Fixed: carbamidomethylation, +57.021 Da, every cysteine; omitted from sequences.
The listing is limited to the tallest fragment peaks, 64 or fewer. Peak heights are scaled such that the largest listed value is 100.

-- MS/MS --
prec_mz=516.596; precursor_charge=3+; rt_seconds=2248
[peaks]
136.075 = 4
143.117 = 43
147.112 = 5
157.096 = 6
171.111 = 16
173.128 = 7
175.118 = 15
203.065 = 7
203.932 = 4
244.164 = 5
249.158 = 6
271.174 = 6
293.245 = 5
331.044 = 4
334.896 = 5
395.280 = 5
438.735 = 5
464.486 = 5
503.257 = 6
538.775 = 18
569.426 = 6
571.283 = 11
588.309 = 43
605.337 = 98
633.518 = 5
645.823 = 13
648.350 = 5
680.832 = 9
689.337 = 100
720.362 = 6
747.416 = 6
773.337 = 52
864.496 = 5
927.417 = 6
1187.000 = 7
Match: AVSDVAERDPGYLR
Confidence in the match: near certain
Modified residues: none; Chemical formula: C66H106N20O23; Theoretical neutral mass: 1546.7740 Da; Explained intensity: 69%; Bond coverage: 9 of 13; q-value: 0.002; Measured neutral mass: 1546.766 Da; Order taken from the database: A1-V2, P10-L13
Labelled peaks:
* 175.118 = y_1 +R
* 605.337 = y_5
* 720.362 = y_6 +D
* 438.735 = y_7^2 +R
* 503.257 = y_8^2 +E
* 538.775 = y_9^2 +A
* 588.309 = y_10^2 +V
* 645.823 = y_11^2 +D
* 689.337 = y_12^2 +S
* 171.111 = b_2 +AV
* 271.174 = y_2-17
* 143.117 = a_2
* 203.065 = int. SD
* 136.075 = imm. Y

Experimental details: enzyme=trypsin. The measurements used Orbitrap Fusion Lumos as the mass spectrometer and HCD for fragmentation.